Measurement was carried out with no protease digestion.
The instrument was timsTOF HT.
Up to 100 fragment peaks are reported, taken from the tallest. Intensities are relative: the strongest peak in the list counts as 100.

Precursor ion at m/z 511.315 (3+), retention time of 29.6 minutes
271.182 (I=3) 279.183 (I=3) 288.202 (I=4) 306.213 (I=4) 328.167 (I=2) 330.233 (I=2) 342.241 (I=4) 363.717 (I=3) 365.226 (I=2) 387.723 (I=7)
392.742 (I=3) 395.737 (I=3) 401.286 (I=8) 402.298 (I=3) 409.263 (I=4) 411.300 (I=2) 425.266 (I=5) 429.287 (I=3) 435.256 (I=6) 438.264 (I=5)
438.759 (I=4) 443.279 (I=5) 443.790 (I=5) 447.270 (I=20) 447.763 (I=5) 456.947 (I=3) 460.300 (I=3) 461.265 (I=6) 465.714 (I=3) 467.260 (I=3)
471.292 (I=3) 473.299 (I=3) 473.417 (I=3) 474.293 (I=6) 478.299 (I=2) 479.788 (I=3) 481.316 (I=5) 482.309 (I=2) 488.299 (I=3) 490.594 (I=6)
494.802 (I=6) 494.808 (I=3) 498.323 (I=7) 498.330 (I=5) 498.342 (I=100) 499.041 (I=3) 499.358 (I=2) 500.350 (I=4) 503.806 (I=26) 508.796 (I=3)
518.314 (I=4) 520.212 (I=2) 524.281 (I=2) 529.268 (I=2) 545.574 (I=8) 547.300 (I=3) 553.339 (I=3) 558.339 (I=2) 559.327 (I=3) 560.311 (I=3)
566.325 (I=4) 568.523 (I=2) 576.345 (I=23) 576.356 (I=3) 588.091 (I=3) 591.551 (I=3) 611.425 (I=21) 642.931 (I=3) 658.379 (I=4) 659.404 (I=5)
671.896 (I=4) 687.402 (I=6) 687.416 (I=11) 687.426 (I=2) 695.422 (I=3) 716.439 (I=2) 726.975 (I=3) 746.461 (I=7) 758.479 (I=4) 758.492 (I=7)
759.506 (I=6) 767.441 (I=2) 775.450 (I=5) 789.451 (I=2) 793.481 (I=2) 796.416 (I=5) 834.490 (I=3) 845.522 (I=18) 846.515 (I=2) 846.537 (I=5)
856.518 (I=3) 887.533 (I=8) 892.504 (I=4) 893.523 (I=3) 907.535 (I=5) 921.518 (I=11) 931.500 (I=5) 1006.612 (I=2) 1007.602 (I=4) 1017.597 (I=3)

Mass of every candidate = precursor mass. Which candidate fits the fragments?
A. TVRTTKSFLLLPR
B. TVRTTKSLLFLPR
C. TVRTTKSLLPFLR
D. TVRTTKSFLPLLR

TVRTTKSFLPLLR, option D. The counts of b and y ions that match are 10 for A, 6 for B, 7 for C and 13 for D.

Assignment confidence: secure
Matched peaks:
- 271.182: y2-NH3
- 288.202: y2
- 306.213: y5++
- 387.723: b7++
- 401.286: y3
- 461.265: b8++
- 478.299: y8-H2O++
- 481.316: y4-NH3
- 498.342: y4
- 508.796: b9-H2O++
- 559.327: b5
- 566.325: b10++
- 611.425: y5
- 687.416: b6
- 758.492: y6
- 845.522: y7
- 893.523: a8
- 921.518: b8